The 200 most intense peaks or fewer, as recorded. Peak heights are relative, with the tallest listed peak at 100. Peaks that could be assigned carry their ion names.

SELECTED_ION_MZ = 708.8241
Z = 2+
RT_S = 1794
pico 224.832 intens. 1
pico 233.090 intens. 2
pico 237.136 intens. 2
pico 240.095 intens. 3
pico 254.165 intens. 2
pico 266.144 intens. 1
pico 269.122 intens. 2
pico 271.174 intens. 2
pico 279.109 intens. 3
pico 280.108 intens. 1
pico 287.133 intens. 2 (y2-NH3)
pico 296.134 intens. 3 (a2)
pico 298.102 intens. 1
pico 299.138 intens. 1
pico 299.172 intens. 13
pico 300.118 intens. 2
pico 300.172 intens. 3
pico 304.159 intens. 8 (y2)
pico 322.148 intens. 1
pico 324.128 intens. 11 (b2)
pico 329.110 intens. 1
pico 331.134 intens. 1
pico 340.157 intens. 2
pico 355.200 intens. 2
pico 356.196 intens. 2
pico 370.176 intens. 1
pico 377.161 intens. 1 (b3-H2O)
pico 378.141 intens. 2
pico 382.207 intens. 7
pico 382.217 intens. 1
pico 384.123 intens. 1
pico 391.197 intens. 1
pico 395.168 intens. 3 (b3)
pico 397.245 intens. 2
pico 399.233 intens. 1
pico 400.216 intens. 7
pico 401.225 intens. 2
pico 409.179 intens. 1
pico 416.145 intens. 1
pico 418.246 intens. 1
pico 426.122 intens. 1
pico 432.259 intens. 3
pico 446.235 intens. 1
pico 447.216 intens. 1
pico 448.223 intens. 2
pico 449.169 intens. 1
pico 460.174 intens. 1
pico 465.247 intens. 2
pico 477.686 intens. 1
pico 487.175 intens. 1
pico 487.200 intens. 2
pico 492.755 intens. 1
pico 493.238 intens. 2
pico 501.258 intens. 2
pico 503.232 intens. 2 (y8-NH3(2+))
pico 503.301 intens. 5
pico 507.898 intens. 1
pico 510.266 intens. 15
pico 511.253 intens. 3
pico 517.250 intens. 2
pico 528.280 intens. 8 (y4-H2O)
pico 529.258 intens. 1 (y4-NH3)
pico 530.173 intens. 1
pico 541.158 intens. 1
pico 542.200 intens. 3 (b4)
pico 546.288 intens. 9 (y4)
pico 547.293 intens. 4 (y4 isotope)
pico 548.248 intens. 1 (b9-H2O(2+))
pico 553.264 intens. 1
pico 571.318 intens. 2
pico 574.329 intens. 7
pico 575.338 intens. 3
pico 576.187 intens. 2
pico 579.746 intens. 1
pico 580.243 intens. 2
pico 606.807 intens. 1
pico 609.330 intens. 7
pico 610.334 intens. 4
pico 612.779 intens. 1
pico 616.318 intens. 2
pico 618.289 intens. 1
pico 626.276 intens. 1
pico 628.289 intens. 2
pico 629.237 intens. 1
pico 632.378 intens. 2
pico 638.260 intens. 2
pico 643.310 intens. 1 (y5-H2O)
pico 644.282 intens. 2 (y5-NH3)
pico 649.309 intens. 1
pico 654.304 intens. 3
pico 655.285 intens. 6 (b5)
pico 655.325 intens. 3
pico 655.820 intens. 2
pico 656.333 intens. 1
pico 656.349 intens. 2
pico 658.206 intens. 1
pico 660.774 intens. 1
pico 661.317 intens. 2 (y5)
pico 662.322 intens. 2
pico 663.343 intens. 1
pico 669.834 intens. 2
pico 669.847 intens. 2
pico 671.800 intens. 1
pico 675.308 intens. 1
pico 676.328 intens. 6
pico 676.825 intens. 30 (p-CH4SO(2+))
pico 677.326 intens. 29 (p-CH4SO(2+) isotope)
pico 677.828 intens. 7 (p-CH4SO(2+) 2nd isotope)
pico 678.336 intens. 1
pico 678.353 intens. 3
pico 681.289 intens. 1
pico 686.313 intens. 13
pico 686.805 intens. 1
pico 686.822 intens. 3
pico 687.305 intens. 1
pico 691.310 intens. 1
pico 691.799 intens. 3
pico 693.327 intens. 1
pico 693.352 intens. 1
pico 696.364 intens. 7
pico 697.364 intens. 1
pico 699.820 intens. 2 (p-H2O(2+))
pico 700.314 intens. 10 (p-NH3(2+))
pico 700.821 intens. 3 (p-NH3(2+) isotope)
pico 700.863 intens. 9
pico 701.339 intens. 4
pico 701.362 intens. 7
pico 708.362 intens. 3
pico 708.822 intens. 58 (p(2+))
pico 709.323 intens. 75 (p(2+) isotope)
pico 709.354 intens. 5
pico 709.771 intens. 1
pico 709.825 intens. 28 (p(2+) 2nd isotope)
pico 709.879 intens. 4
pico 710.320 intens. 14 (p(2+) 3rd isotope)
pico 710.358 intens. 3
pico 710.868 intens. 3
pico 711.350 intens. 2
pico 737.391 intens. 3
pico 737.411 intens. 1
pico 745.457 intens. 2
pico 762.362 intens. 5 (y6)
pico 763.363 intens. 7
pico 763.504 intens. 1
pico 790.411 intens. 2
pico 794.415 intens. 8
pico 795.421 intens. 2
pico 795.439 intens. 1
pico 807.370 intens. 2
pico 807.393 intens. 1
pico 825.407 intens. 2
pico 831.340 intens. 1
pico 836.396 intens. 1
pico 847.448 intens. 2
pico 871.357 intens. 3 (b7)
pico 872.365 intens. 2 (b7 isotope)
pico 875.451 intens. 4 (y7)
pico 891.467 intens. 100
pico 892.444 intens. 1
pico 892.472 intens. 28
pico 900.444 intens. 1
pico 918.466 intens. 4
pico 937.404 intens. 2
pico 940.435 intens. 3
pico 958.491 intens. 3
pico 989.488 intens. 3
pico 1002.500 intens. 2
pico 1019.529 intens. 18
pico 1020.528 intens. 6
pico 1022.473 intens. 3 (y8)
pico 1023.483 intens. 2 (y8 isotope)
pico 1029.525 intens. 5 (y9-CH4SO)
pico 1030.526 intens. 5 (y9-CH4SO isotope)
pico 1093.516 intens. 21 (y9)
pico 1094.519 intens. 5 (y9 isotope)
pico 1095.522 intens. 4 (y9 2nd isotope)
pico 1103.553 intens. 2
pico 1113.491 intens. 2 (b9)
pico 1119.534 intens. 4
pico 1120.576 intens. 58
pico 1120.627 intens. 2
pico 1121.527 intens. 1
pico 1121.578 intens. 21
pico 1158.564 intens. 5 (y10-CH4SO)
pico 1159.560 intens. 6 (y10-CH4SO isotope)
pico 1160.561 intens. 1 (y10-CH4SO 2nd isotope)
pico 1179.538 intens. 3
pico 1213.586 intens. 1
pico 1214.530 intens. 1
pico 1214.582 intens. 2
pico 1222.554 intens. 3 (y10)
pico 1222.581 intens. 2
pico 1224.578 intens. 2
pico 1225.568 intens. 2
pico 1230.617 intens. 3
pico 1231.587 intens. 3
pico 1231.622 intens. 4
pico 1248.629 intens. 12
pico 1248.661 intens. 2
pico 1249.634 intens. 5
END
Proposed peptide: [Carbamidomethyl]-HEAM[Oxidation]ITDLEER (tentative, 55%) or H[Carbamidomethyl]EAM[Oxidation]ITDLEER (doubtful, 30%)
Positional isomers that this scan does not fully resolve.
Measured neutral mass: 1415.634 Da

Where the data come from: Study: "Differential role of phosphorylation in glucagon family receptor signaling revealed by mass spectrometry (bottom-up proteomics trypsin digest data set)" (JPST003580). The origin of the sample is Homo sapiens. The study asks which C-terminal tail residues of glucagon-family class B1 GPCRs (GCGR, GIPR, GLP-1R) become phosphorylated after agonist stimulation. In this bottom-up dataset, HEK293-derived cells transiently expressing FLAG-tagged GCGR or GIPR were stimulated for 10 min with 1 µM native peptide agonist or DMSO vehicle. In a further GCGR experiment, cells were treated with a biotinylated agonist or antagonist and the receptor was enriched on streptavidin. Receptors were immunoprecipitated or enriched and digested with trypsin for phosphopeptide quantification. Sample conditions: strain: FreeStyle 293-F; material: cells; treatment: glucagon (1-29); dose: 1 µM; time: 10 min. The protease here was trypsin.